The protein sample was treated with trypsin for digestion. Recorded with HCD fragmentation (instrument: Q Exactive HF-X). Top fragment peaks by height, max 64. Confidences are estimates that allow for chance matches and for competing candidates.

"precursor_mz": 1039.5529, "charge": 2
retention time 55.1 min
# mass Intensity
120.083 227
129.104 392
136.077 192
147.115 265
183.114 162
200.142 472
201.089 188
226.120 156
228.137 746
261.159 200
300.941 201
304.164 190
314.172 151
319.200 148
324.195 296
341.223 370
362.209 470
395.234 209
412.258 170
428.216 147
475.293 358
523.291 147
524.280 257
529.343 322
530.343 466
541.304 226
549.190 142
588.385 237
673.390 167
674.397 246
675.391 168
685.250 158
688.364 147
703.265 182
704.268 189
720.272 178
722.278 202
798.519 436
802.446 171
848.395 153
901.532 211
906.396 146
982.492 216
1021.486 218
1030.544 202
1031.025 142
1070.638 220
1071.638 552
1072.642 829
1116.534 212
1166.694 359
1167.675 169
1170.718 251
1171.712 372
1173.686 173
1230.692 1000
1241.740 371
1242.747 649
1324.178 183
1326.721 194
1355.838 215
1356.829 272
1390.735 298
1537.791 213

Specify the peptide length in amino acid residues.
The peptide has 18 residues.

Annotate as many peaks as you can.
1230.692: y11; 228.137: b2; 200.142: a2; 362.209: y3; 798.519: y7; 129.104: y1-H2O; 341.223: b3; 1166.694: y11-CH4SO; 475.293: y4; 1390.735: y12; 324.195: b3-NH3; 147.115: y1; 524.280: b5-NH3; 588.385: y5; 120.083: immonium F; 541.304: b5; 1537.791: y13; 395.234: b4-NH3; 1030.544: precursor-H2O++; 261.159: y2; 1326.721: y12-CH4SO; 412.258: b4; 314.172: internal IAE; 523.291: b5-H2O

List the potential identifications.
#1 QVIAEFC[+57.0215]PSTM[+15.9949]PILLTNK | 0.99

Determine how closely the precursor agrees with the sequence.
Error +15.6 ppm vs. calculated m/z 1039.5367.

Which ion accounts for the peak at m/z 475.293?
The identity of the m/z 475.293 peak is y4: the last 4 residues (LTNK), charge 1+.

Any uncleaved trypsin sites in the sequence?
No missed sites.